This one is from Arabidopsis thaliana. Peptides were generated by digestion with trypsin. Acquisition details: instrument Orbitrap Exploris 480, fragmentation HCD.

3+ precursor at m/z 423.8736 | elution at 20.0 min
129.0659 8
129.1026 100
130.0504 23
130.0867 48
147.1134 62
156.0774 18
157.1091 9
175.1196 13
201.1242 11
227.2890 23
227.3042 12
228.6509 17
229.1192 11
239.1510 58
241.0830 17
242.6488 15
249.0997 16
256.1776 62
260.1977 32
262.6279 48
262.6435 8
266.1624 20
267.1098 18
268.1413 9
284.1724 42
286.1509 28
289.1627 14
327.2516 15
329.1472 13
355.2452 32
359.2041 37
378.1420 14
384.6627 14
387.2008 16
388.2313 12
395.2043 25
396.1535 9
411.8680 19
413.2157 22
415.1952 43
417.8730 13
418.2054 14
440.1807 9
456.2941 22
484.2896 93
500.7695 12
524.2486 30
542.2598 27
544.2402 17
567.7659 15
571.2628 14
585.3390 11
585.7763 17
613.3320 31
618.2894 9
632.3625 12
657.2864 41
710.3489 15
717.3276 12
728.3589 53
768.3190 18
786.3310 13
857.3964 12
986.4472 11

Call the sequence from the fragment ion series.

The precursor ion at m/z 423.8736 carries charge 3+, so its neutral mass is 1268.599 Da.

Take water plus a proton (19.018) as the start and read the y series from the C-terminus:
y1 147.1134: +128.0956 = K
y2 284.1724: +137.0590 = H
y3 413.2157: +129.0433 = E
y4 542.2598: +129.0441 = E
y5 657.2864: +115.0266 = D
y6 786.3310: +129.0446 = E
The gap from the last y ion to the whole peptide (MH+) is 483.28, which corresponds to a stretch that the mass alone does not identify

b ladder (N-terminus first), start = proton (1.007):
b2 256.1776: +255.1703 = perhaps R + V (order unknown)
b3 355.2452: +99.0676 = V
b4 484.2896: +129.0444 = E
b5 613.3320: +129.0424 = E
b6 728.3589: +115.0269 = D
b7 857.3964: +129.0375 = E
b8 986.4472: +129.0508 = E
(MH+ - H2O) less the final b ion: 265.15 = perhaps H + K (order unknown)

That gives (255.1703 Da)VEEDEEHK; these steps do not settle the rest.

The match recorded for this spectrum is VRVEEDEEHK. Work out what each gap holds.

- VR: calculated 255.170, observed 255.1703
Whole peptide: calculated 1268.600 Da, measured 1268.599.

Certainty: 99%
Ions assigned:
129.1026 → y1-H2O
130.0867 → y1-NH3
147.1134 → y1
201.1242 → internal-VE-CO
229.1192 → internal-VE
239.1510 → b2-NH3
242.6488 → b4^2+
249.0997 → internal-EH-H2O
256.1776 → b2
262.6279 → y4-H2O^2+
266.1624 → y2-H2O
267.1098 → internal-EH
284.1724 → y2
327.2516 → a3
329.1472 → y5^2+
355.2452 → b3
378.1420 → internal-EEH-H2O
384.6627 → y6-H2O^2+
395.2043 → y3-H2O
396.1535 → internal-EEH
413.2157 → y3
417.8730 → precursor-H2O^3+
418.2054 → precursor-H2O^3+ isotope
456.2941 → a4
484.2896 → b4
524.2486 → y4-H2O
542.2598 → y4
585.3390 → a5
585.7763 → y9^2+
613.3320 → b5
657.2864 → y5
710.3489 → b6-H2O
728.3589 → b6
768.3190 → y6-H2O
786.3310 → y6
857.3964 → b7
986.4472 → b8